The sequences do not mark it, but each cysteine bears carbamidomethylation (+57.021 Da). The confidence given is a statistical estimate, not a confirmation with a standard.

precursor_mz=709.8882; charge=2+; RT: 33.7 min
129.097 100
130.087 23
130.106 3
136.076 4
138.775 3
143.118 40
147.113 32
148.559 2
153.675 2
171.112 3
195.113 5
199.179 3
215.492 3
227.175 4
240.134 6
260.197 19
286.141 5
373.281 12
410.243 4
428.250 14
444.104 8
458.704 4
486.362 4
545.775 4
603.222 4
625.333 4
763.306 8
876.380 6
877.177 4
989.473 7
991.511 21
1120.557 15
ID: GIKEGSCNSILIK, confident, 99%
Formula: C60H107N17O20S; Mass error: +1.4 ppm; Matched intensity: 52%; Protein match: Enolase (eno, A0AAE6M6D2); Protein positions: 329-341; Order not fixed by the main ion series: G1-I2, G5-S9
Assignments:
mz,ion
130.087,y1-NH3
143.118,a2
147.113,y1
171.112,b2
199.179,int. IL-CO
227.175,int. IL
260.197,y2
373.281,y3
410.243,b4-H2O
428.250,b4
486.362,y4
991.511,y9
1120.557,y10

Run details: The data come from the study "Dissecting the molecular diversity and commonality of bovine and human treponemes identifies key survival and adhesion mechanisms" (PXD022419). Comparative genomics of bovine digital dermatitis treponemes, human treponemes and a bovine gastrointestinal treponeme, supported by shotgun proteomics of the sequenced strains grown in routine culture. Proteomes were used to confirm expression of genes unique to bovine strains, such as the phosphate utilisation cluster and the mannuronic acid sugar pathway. The sample: material: cell pellet. The peptides come from proteins digested with trypsin. Spectra from Q Exactive.